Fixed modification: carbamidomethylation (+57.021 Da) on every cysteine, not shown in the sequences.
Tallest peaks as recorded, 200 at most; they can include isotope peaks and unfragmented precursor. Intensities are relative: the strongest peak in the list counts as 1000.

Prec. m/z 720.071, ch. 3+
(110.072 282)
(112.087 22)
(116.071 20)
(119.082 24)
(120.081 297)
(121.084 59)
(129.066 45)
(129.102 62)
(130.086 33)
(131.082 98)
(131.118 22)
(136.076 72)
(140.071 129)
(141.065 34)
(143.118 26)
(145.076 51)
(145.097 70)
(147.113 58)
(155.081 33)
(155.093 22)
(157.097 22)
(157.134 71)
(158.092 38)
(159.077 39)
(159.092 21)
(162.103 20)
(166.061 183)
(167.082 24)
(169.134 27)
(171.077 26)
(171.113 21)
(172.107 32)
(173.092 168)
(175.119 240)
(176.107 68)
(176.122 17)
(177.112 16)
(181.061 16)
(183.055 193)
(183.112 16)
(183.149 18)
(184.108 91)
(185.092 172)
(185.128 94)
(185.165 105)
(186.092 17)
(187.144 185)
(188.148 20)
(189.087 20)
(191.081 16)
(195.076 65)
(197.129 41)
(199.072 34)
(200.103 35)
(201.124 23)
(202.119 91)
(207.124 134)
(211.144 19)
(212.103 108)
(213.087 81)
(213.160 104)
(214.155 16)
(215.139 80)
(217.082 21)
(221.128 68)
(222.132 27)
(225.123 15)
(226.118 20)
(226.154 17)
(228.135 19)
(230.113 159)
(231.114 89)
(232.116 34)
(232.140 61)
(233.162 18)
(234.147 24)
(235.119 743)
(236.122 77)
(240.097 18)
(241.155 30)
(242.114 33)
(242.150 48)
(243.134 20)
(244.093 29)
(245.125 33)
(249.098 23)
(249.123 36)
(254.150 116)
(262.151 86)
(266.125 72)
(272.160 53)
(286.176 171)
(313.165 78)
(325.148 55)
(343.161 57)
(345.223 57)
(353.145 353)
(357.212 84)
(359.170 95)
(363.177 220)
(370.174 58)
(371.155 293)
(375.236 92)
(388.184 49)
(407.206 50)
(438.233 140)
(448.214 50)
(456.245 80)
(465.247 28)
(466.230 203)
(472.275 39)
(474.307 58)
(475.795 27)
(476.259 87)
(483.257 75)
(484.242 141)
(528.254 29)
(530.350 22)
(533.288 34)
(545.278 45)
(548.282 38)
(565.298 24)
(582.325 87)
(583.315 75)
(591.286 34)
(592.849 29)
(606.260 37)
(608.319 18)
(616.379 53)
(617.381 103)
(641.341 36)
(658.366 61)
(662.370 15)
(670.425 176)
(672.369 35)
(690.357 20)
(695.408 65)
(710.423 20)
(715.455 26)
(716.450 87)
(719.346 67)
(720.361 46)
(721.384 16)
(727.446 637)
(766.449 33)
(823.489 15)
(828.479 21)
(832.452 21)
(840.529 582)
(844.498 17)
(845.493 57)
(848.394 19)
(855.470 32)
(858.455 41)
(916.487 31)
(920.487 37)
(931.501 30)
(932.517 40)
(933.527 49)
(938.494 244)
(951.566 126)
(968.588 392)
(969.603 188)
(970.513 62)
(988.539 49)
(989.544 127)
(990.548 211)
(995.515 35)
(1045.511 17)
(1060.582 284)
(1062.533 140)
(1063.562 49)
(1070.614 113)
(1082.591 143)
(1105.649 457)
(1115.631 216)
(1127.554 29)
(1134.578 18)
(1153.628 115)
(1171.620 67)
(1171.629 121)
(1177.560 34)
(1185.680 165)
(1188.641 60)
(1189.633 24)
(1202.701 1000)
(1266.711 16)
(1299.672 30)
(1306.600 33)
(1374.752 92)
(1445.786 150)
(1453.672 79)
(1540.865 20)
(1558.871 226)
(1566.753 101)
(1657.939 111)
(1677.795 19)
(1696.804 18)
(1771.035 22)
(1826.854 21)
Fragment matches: 110.072 imm(H), 112.087 imm(R-NH3), 129.066 AG internal, 131.082 TG-CO internal, 141.065 TG-H2O internal, 143.118 LG-CO internal, 155.081 GP internal, 157.134 LA-CO internal, 158.092 y1-NH3, 159.077 TG internal, 169.134 PV-CO internal, 171.113 LG internal, 175.119 y1, 176.122 y1 13C, 183.112 IS-H2O internal, 185.128 LA internal, 185.165 LV-CO internal, 187.144 TL-CO internal, 188.148 TL-CO internal 13C, 197.129 PV internal, 201.124 IS internal, 202.119 a2, 207.124 PH-CO internal, 212.103 b2-H2O, 213.087 b2-NH3, 213.160 LV internal, 214.155 QL-CO internal, 215.139 TL internal, 230.113 b2, 235.119 PH internal, 236.122 PH internal 13C, 242.150 QL internal, 244.093 AGD internal, 245.125 y2-NH3, 254.150 GPV internal, 262.151 y2, 266.125 HQ internal, 272.160 GTL internal, 363.177 PHQ internal, 370.174 b4-H2O, 371.155 b4-NH3, 375.236 y3, 388.184 b4, 474.307 y4, 475.795 y9-H2O^2, 476.259 PHQL internal, 483.257 b5-H2O, 484.242 b5-NH3, 582.325 b6-H2O, 583.315 b6-NH3, 592.849 y11-H2O^2, 670.425 y6, 695.408 b7-H2O, 710.423 y7-NH3, 727.446 y7, 766.449 b8-H2O, 840.529 y8, 938.494 b10-H2O, 951.566 y9-NH3, 968.588 y9, 1105.649 y10, 1185.680 y11-NH3, 1202.701 y11, 1374.752 y13, 1445.786 y14, 1540.865 y15-H2O, 1558.871 y15, 1657.939 y16, 1771.035 y17
Best match: QTGTLVLAGDPHQLGPVVISR
P(correct): 99%
Molecular formula: C95H160N28O29
Intensity explained: 54%
Bonds covered: 16 of 20
Neutral mass: 2157.191 Da
Stretches of unproven order: Q1-T2, G3-T4, G9-D10, P16-V17

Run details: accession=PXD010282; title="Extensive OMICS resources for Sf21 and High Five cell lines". Species in the dataset: Spodoptera frugiperda and Trichoplusia ni. Conditions of this sample: strain: Sf21; material: cells; extract: tryptic peptides, high pH reversed-phase prefractionated; method: MaxQuant Andromeda peak list, HCD FTMS. The protease used was trypsin. The peak lists were processed by MaxQuant, which moves fragments of known charge to their 1+ m/z.